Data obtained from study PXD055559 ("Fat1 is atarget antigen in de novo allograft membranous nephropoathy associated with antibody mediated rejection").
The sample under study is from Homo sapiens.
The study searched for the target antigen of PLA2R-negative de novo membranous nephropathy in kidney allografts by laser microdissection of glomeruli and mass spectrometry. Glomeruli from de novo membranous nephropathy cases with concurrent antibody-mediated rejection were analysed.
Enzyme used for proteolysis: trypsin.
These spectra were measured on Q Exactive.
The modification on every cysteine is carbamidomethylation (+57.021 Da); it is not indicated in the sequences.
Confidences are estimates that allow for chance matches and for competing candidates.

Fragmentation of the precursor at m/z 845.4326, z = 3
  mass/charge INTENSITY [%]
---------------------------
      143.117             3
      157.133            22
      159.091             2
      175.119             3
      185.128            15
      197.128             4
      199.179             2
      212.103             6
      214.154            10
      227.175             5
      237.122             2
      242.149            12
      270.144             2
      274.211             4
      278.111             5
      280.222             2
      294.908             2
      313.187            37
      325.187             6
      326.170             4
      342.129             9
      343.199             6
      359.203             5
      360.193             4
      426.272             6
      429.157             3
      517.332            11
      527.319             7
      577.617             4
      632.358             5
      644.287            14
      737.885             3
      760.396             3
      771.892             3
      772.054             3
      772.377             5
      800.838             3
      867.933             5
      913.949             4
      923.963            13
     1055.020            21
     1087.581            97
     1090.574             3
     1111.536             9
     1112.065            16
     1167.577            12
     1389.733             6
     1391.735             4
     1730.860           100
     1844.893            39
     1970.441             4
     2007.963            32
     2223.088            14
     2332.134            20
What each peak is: no ion series assigned
Best match: not identified
Precursor neutral mass: 2533.276 Da